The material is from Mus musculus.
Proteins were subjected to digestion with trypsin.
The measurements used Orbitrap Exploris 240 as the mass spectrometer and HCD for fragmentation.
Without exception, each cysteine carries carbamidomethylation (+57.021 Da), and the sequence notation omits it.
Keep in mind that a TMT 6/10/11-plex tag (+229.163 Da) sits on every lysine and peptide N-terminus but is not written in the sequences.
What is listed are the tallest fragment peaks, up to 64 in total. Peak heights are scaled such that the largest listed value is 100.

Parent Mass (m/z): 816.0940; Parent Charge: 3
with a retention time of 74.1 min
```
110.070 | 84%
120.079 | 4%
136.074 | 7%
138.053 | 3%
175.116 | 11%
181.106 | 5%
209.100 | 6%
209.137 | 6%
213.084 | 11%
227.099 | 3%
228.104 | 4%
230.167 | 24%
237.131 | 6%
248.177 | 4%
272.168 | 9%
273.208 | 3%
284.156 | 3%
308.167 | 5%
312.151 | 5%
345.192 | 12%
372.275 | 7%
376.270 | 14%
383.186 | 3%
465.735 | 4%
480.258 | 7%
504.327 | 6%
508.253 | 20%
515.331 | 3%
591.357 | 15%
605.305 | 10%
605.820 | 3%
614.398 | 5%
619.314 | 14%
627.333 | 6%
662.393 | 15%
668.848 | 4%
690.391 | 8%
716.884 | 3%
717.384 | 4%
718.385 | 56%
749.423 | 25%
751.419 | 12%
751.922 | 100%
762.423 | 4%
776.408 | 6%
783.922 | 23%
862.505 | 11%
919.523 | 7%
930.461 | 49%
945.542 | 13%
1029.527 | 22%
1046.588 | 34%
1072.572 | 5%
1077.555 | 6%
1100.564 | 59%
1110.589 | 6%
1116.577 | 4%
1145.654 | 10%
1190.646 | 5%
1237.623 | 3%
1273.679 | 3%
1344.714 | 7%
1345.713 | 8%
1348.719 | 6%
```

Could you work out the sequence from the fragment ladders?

Neutral precursor mass: 2445.260 Da, from m/z 816.0940 at charge 3+.

y fragments, read from the C-terminus, starting with one water and one proton (19.018):
y1 376.270: +357.252 = K(+229.16)
y2 504.327: +128.057 = Q
y3 591.357: +87.030 = S
y4 662.393: +71.036 = A
y5 749.423: +87.030 = S
y6 862.505: +113.082 = L/I
y8 1110.589: +248.084 = a gap that fits M(+15.99) + T (order open)
The gap from the last y ion to the whole peptide (MH+) is 1335.68, which corresponds to residues left unassigned

b fragments, read from the N-terminus, starting with one proton (1.007):
b1 345.192: +344.185 = D with the terminal +229.16
b2 508.253: +163.061 = Y
b3 605.305: +97.052 = P
b4 718.385: +113.080 = L/I
b6 930.461: +212.076 = a gap that fits D + P (order open)
b7 1029.527: +99.066 = V
b8 1100.564: +71.037 = A
b9 1237.623: +137.059 = H

Joining the ladders at b 1237.623 and y 1110.589: 99.06 = V

The steps fix DYPL<212.076>VAHV<248.084>LSASQK, where a mass stands for residues that they leave open. L is written for L/I.

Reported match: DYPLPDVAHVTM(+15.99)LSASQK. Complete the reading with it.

- PD: calculated 212.080, observed 212.076
- TM(+15.99): calculated 248.083, observed 248.084
Its calculated mass is 2445.298 Da, and the precursor gives 2445.260.

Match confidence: confident, 99%
Interpreted peaks:
m/z 110.070: imm. H
m/z 136.074: imm. Y
m/z 181.106: int. AH-28
m/z 209.100: int. AH
m/z 209.137: int. HV-28
m/z 213.084: int. PD
m/z 230.167: tag ion
m/z 237.131: int. HV
m/z 308.167: int. VAH
m/z 312.151: int. PDV
m/z 345.192: b1
m/z 376.270: y1
m/z 383.186: int. PDVA
m/z 480.258: a2
m/z 504.327: y2
m/z 508.253: b2
m/z 591.357: y3
m/z 605.305: b3
m/z 619.314: b9^2
m/z 662.393: y4
m/z 668.848: b10^2
m/z 690.391: a4
m/z 718.385: b4
m/z 749.423: y5
m/z 862.505: y6
m/z 930.461: b6
m/z 945.542: y7-64
m/z 1029.527: b7
m/z 1046.588: y8-64
m/z 1072.572: a8
m/z 1100.564: b8
m/z 1110.589: y8
m/z 1145.654: y9-64
m/z 1237.623: b9